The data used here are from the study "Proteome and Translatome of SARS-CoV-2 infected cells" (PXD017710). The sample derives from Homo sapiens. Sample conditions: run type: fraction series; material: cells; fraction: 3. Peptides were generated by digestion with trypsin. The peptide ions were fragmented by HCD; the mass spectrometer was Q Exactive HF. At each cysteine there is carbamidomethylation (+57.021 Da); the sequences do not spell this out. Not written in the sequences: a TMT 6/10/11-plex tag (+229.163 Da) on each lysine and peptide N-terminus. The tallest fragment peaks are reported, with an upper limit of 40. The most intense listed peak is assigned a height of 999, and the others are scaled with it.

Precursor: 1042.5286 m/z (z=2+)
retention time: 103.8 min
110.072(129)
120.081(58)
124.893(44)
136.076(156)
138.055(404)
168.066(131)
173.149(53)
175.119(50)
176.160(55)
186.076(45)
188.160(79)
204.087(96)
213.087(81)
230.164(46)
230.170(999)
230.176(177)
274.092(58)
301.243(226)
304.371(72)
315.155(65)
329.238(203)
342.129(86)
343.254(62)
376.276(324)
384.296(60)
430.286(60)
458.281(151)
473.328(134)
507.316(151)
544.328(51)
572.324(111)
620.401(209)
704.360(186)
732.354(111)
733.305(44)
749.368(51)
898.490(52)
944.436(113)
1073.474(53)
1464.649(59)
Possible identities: {"VENCPDELYDIMK": "99%"}
Mods: only the fixed ones; Calculated mass: 2083.0372 Da; Mass error: +2.6 ppm; Share of listed intensity explained: 63%; Backbone bonds with an ion: 10 of 12; Protein match: Tyrosine-protein kinase Lyn (LYN, P07948); Observed mass: 2083.043 Da
Fragment assignments:
376.28	y1
507.32	y2
620.40	y3
898.49	y5
329.24	b1
458.28	b2
572.32	b3
732.35	b4
944.44	b6
1073.47	b7
1464.65	b10
301.24	a1
430.29	a2
544.33	a3
704.36	a4
342.13	internal PDE
733.31	internal PDELYD
136.08	immonium Y
230.17	cleaved tag